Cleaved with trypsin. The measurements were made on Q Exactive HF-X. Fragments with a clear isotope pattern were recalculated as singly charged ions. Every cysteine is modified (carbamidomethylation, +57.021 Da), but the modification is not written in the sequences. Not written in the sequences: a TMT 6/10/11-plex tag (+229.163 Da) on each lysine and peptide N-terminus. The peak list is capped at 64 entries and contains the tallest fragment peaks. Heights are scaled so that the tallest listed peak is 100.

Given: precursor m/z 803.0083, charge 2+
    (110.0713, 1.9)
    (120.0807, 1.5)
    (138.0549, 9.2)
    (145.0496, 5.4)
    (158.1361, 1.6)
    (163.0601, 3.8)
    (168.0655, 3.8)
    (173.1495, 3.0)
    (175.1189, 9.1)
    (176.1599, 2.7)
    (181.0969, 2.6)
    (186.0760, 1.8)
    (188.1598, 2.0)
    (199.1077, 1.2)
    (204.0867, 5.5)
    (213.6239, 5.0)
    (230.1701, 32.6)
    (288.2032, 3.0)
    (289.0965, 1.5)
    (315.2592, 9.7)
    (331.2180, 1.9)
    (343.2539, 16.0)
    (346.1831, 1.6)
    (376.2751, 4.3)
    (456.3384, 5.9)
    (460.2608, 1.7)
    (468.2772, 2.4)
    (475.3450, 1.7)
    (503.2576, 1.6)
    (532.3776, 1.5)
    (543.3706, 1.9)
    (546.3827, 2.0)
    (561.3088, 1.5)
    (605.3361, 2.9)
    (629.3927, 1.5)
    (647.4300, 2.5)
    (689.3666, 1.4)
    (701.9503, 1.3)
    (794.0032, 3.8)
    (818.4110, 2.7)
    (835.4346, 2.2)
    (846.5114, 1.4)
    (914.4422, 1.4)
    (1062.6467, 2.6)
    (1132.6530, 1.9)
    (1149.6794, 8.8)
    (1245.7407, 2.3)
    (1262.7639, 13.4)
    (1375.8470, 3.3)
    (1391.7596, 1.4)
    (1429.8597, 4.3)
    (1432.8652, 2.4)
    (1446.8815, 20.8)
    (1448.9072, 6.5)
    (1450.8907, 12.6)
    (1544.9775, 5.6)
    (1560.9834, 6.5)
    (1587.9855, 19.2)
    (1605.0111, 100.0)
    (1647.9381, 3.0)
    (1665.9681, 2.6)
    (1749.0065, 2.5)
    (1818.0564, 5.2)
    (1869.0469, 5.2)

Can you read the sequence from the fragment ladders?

The precursor at m/z 803.0083, charge 2+, has a neutral mass of 1604.002 Da.

Stepping through the y ions from the C-terminus, beginning from water plus a proton (19.018):
y1 175.1189: +156.1011 = R
y2 532.3776: +357.2587 = K(+229.16)
y? 1062.6467: +530.2691 = an unread stretch
y? 1149.6794: +87.0327 = S
y? 1262.7639: +113.0845 = L/I
Delta mass, final y ion to intact peptide (MH+): 342.25 = L/I with the terminal +229.16

Reading the b ions from the N-terminus, with a proton (1.007) as the start:
b1 343.2539: +342.2466 = L/I with the terminal +229.16
b2 456.3384: +113.0845 = L/I
b3 543.3706: +87.0322 = S
b? 846.5114: +303.1408 = a gap consistent with M(+15.99) + R

Given the precursor mass, the b ion at 846.5114 and the y ion at 532.3776 break bonds that are 227.13 apart: a gap consistent with A + R, or L/I + N, or Q + V

That gives LLS<303.1408><227.13>KR; these steps do not settle the rest. Any L could be I.

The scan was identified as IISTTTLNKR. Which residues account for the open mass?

Gap 303.1408 -> TTT (303.143)
Gap 227.13 -> LN (227.127)
The whole peptide comes to 1604.003 Da, against 1604.002 measured.

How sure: 99%
Labelled peaks: {"175.1189": "y1", "532.3776": "y2", "1062.6467": "y7", "1149.6794": "y8", "1262.7639": "y9", "343.2539": "b1", "456.3384": "b2", "543.3706": "b3", "846.5114": "b6", "629.3927": "y3-NH3", "1132.6530": "y8-NH3", "1245.7407": "y9-NH3", "315.2592": "a1", "794.0032": "p-H2O²⁺", "1605.0111": "p", "230.1701": "whole tag"}